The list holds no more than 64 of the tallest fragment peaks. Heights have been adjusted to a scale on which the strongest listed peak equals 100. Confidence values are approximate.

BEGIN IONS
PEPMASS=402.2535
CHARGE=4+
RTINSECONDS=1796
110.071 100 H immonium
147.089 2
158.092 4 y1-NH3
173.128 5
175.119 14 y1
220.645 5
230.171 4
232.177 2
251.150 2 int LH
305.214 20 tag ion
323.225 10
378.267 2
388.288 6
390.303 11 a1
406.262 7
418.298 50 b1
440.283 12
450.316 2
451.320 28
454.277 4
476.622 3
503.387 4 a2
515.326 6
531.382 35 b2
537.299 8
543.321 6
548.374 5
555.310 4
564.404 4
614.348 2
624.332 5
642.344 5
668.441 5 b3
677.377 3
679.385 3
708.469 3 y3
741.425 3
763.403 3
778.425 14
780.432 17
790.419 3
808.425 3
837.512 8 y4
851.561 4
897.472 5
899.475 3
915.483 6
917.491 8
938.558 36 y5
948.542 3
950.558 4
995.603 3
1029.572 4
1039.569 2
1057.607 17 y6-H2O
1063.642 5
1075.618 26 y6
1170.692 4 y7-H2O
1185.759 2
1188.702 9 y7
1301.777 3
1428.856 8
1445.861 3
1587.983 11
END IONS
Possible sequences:
1) (tmtpro)-LLHTETK(tmtpro)R: confident, 99%
Chemical formula: C59[13C]14H126N16[15N]4O19
Calculated monoisotopic mass: 1604.9859 Da
Mass error: -0.6 ppm
Bond coverage: 6 of 7
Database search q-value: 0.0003
Species: Rattus norvegicus

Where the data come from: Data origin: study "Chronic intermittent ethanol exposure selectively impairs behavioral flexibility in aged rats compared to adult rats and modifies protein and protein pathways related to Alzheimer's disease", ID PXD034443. The specimen is from Rattus norvegicus. Sample details: material: hippocampus; time: aged (70 weeks old at start); tmt mix: ethanol gavage and water gavage rats; fraction: 15. Proteolysis: trypsin. Recorded on Q Exactive HF.